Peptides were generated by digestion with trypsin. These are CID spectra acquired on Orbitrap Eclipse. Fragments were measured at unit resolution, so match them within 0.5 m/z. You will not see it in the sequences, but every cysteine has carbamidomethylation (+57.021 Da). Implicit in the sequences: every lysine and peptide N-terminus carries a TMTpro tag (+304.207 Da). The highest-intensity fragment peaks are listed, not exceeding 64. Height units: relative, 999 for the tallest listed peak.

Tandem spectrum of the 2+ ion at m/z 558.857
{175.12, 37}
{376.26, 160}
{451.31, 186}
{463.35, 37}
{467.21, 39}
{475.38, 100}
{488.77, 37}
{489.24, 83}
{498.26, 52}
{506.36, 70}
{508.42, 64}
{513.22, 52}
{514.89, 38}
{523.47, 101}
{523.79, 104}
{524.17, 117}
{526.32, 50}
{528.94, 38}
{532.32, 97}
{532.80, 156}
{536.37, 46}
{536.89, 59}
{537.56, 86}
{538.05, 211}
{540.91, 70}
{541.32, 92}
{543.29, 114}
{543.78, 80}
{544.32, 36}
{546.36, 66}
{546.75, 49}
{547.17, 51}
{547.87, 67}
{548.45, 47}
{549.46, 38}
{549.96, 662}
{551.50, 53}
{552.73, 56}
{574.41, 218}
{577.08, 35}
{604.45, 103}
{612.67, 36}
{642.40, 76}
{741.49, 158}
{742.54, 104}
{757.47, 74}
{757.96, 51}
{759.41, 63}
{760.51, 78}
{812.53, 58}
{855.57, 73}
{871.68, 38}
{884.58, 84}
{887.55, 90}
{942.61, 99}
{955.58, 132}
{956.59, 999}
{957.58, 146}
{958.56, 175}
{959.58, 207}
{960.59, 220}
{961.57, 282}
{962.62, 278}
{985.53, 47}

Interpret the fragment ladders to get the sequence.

The neutral mass calculated from the precursor m/z 558.857 and charge 2+ is 1115.699 Da.

Take water plus a proton (19.018) as the start and read the y series from the C-terminus:
y1 175.12: +156.10 = R
y(n) 543.29: +368.17 = a gap, left open
y(n) 642.40: +99.11 = V
y(n) 741.49: +99.09 = V
Between the last y ion and the whole peptide (MH+): 375.22 = A with the terminal +304.21

Here is the b series, read from the N-terminus and starting from a proton (1.007):
b1 376.26: +375.25 = A with the terminal +304.21
b2 475.38: +99.12 = V
b3 574.41: +99.03 = V
b5 742.54: +168.13 = a gap that may be A + P (this step gives no order)
b6 855.57: +113.03 = L/I
b7 942.61: +87.04 = S
Beyond the last b ion, up to the whole peptide (MH+, less water): 156.09 = R

So far the sequence reads AVV{168.13}LSR, with masses in place of the unread parts. I and L are not distinguished.

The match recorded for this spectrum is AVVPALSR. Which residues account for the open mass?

168.13 Da is PA, whose residues add up to 168.090.
Its calculated mass is 1115.699 Da, and the precursor gives 1115.699.

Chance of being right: 0.98
What each peak is:
- 175.12: y1
- 376.26: b1
- 475.38: b2
- 526.32: y5-17
- 543.29: y5
- 546.36: a3
- 549.96: parent-18^2+
- 574.41: b3
- 642.40: y6
- 741.49: y7
- 742.54: b5
- 855.57: b6
- 942.61: b7